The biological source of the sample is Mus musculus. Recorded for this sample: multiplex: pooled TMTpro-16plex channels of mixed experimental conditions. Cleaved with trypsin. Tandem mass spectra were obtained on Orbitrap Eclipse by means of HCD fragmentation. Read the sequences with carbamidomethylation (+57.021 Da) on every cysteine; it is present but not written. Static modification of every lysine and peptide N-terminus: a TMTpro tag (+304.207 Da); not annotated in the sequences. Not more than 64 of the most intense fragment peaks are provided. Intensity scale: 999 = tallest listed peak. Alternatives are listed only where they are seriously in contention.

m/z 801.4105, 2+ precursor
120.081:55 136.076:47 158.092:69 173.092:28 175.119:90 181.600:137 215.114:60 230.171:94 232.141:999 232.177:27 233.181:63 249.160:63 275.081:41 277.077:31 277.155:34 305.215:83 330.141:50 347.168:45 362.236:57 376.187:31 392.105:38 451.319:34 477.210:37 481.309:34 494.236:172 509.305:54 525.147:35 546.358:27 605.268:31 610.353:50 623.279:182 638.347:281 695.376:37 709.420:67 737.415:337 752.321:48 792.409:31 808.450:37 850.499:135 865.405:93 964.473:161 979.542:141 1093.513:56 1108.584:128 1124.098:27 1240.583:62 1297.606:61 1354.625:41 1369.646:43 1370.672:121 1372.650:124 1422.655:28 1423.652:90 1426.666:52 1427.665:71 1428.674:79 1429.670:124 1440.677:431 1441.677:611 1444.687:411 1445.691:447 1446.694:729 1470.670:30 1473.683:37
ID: GFEVIEEFDGR
P(correct): 99%
PTMs: only the fixed ones | Theoretical neutral mass: 1600.8058 Da | Matched intensity: 47% | Protein's organism: Mus musculus | Order not shown by the fragments: none
Peak identities: 120.081 immonium F, 158.092 y1-NH3, 175.119 y1, 215.114 y2-NH3, 232.141 y2, 305.215 cleaved tag, 330.141 y3-NH3, 347.168 y3, 362.236 b1, 376.187 FEV internal, 477.210 y4-NH3, 481.309 a2, 494.236 y4, 509.305 b2, 605.268 y5-H2O, 610.353 a3, 623.279 y5, 638.347 b3, 709.420 a4, 737.415 b4, 752.321 y6, 792.409 p-H2O++, 850.499 b5, 865.405 y7, 964.473 y8, 979.542 b6, 1093.513 y9, 1108.584 b7, 1240.583 y10, 1370.672 b9